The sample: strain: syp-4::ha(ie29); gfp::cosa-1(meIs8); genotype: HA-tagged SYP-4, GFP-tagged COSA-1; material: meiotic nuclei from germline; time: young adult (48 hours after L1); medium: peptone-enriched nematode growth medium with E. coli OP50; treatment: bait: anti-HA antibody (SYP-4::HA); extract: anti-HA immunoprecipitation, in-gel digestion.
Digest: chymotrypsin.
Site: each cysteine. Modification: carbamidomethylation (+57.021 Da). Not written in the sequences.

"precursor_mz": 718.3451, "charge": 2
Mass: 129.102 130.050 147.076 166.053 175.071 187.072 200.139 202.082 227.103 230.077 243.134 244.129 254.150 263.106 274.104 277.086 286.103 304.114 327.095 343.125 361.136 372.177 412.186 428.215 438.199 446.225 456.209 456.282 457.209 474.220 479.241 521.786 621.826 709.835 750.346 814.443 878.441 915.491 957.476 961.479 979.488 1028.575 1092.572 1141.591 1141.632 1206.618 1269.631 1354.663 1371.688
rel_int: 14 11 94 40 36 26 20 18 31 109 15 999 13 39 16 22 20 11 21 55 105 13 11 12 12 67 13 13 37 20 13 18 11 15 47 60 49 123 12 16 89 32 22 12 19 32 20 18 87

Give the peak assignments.
m/z 166.053: y1
m/z 202.082: a2
m/z 230.077: b2
m/z 277.086: y2-H2O
m/z 327.095: b3-NH3
m/z 457.209: b4
m/z 479.241: b8++
m/z 709.835: p-NH3++
m/z 750.346: y6
m/z 814.443: y7-CH4SO
m/z 878.441: y7
m/z 915.491: y8-CH4SO
m/z 957.476: b8
m/z 961.479: y8-H2O
m/z 979.488: y8
m/z 1028.575: y9-CH4SO
m/z 1092.572: y9
m/z 1141.591: b10
m/z 1206.618: y10

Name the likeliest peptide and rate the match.
1) NDNLTKDRIAEM(+15.99)	99%